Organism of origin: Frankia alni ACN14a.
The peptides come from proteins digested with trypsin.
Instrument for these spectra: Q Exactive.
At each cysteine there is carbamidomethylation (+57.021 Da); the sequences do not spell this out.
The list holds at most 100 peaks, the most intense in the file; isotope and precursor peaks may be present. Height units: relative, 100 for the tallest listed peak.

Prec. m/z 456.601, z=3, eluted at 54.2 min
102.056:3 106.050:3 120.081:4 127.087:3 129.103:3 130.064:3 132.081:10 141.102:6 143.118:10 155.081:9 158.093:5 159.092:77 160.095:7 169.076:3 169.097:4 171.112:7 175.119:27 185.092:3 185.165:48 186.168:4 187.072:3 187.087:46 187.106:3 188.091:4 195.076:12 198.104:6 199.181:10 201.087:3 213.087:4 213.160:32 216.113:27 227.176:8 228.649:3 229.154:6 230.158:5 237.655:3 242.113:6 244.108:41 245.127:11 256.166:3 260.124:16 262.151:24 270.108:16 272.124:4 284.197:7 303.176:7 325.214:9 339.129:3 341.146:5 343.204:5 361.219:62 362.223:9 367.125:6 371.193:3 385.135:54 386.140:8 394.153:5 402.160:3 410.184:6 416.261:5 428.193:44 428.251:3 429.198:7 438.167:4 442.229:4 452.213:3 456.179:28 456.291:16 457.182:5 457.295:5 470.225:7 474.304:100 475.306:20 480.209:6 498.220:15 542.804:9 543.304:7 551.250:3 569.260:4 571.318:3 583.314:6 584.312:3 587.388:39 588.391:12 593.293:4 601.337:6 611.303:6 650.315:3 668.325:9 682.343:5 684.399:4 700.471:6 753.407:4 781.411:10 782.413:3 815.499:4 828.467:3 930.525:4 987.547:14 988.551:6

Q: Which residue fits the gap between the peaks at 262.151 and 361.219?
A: gap=99.068; residue=valine (V); residue mass=99.068

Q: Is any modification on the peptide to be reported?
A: Negative.

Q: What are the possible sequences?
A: LVAPGDDLLLVSR
How sure: secure, 99%

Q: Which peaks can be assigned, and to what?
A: internal-PG-CO = 127.087, internal-AP-CO = 141.102, internal-VA-CO = 143.118, internal-PG = 155.081, y1-NH3 = 158.093, internal-AP = 169.097, internal-VA = 171.112, y1 = 175.119, a2 = 185.165, a2 iso1 = 186.168, internal-VS = 187.106, internal-LL-CO = 199.181, b2 = 213.160, internal-LL = 227.176, y4-H2O^2+ = 228.649, y4^2+ = 237.655, y2-NH3 = 245.127, y2 = 262.151, internal-PGD = 270.108, b3 = 284.197, internal-APGD = 341.146, y3 = 361.219, y3 iso1 = 362.223, internal-PGDD = 385.135, internal-PGDD iso1 = 386.140, y4-H2O = 456.291, y4-H2O iso1 = 457.295, y4 = 474.304, y4 iso1 = 475.306, internal-PGDDL = 498.220, y10^2+ = 542.804, y10^2+ iso1 = 543.304, y5 = 587.388, y5 iso1 = 588.391, internal-PGDDLL = 611.303, b7-H2O = 650.315, b7 = 668.325, prec^2+ = 684.399, y6 = 700.471, b8 = 781.411, b8 iso1 = 782.413, y7 = 815.499, y8 = 930.525, y9 = 987.547, y9 iso1 = 988.551

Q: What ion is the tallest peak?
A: The peak at m/z 474.304 is assigned to y4, which represents the last 4 residues (LVSR), charge 1+.

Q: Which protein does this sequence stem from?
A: DNA gyrase subunit A (gyrA, Q0RUP1), residues 661 to 673.